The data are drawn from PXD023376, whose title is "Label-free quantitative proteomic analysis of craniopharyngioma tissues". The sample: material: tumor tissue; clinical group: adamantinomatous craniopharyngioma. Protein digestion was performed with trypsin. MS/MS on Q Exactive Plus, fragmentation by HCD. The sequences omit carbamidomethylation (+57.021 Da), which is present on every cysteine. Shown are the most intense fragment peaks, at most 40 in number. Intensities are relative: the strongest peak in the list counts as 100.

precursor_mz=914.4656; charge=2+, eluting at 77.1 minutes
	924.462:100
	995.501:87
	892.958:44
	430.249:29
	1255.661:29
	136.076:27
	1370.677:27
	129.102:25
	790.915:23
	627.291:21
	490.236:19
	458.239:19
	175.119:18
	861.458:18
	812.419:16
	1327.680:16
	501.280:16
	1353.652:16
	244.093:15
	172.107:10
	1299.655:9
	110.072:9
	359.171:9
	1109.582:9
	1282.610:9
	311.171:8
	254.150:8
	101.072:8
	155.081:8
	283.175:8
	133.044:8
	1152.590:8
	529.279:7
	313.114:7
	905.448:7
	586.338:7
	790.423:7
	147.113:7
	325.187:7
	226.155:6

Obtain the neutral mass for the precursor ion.
With 1.00728 as the proton mass, (m/z − 1.00728) × 2 = 1826.917 Da.

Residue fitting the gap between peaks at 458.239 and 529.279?
Subtraction gives 71.040, which matches the residue mass of alanine (A) (71.037).

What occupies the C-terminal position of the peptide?
R, that is, arginine.

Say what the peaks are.
175.119 [y1], 490.236 [y6], 627.291 [y7], 924.462 [y10], 995.501 [y11], 1152.590 [y12], 1299.655 [y13], 812.419 [y17++], 359.171 [b4], 458.239 [b5], 529.279 [b6], 501.280 [a6], 155.081 [int GP], 254.150 [int PGV], 311.171 [int GPGV], 325.187 [int PGVA], 110.072 [imm(H)]

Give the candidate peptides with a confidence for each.
* FGPGVAFR[+0.9840]APSIHGGSGGR (very likely)